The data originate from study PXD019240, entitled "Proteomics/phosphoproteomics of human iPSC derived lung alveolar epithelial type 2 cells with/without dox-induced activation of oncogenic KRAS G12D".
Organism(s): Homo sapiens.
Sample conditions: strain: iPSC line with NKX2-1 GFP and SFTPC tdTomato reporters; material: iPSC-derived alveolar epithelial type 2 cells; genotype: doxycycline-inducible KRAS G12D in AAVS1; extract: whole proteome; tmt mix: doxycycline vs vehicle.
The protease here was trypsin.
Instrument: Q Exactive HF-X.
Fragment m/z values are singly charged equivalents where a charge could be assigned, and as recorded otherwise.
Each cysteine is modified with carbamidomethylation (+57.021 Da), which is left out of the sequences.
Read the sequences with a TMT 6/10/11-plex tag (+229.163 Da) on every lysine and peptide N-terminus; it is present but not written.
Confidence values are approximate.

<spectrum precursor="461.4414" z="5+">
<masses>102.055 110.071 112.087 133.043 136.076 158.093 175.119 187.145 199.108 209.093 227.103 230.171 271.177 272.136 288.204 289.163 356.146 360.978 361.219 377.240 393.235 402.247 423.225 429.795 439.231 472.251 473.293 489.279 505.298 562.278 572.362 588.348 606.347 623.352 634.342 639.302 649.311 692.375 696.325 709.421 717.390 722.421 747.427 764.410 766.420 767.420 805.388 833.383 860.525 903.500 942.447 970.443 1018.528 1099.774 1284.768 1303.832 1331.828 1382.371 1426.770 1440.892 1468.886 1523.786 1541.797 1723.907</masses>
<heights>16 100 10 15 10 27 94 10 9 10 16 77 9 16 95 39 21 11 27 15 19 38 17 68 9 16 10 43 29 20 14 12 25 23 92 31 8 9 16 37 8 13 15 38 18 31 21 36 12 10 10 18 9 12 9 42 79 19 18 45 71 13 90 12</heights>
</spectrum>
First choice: YMDGHHVKDISCLNR (very strong)
Chemical formula: C93[13C]8H161N27[15N]2O28S2; Theoretical neutral mass: 2302.1716 Da; Mass error: -0.4 ppm; Matched intensity: 44%; Cleavages seen: 12 of 14; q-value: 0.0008; Species: Homo sapiens
Fragment annotation: 110.07: imm(H), 112.09: imm(R-NH3), 133.04: imm(C(cam)), 136.08: imm(Y), 158.09: y1-NH3, 175.12: y1, 230.17: cleaved tag, 272.14: y2-NH3, 289.16: y2, 393.24: b1, 402.25: y3, 562.28: y4, 572.36: internal VKD, 639.30: b3, 649.31: y5, 696.33: b4, 709.42: internal HVKD, 805.39: a5, 833.38: b5, 942.45: a6, 970.44: b6, 1426.77: b8, 1523.79: b9-H2O, 1541.80: b9, 1723.91: b11-H2O